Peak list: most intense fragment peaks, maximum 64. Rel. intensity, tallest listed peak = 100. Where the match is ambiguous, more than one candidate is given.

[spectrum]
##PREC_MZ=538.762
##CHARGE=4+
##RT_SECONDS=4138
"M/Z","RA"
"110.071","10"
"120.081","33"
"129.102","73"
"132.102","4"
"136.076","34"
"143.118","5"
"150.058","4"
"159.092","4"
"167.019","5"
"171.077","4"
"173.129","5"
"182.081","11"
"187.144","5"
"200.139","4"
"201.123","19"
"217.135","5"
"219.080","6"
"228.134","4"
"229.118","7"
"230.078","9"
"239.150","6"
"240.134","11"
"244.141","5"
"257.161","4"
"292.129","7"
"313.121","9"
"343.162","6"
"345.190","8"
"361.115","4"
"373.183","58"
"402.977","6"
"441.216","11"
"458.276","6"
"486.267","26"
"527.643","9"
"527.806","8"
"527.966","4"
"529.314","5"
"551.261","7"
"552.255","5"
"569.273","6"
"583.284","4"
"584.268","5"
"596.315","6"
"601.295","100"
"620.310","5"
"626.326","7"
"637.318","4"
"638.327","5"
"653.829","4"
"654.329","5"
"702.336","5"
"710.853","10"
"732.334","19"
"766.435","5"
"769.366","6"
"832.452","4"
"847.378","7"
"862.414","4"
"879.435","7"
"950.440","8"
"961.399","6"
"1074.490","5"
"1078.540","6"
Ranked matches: {"RSEIDMNDIKAFYQKMY": "99%"}
Mods: none
Chemical formula: C95H146N24O29S2
Calculated mass: 2151.0129 Da
Share of listed intensity explained: 65%
Precursor neutral mass: 2151.019 Da
Residues the ladder does not order: R1-S2
Peaks accounted for: {"imm(F)": 120.081, "imm(Y)": 136.076, "y1": 182.081, "internal KA": 200.139, "internal ID-CO": 201.123, "internal ID": 229.118, "internal ND": 230.078, "b2": 244.141, "internal QK": 257.161, "internal YQ": 292.129, "y2": 313.121, "internal NDI": 343.162, "a3": 345.190, "internal DMN": 361.115, "b3": 373.183, "y3": 441.216, "b4": 486.267, "y4-H2O": 551.261, "y4": 569.273, "b5-H2O": 583.284, "b5-NH3": 584.268, "y9²⁺": 596.315, "b5": 601.295, "b11²⁺": 637.318, "y10²⁺": 653.829, "y10²⁺ M+1": 654.329, "b12-NH3²⁺": 702.336, "b12²⁺": 710.853, "b6": 732.334, "y7": 950.440, "b8": 961.399, "b9": 1074.490, "y8": 1078.540}

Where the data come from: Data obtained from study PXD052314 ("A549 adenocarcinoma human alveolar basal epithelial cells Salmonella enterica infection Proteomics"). Organisms in this study: Escherichia coli and Homo sapiens. Experimental condition: strain: A549; material: cells. No digest: the peptides were measured without adding a protease. Measured on Orbitrap Exploris 480 (HCD).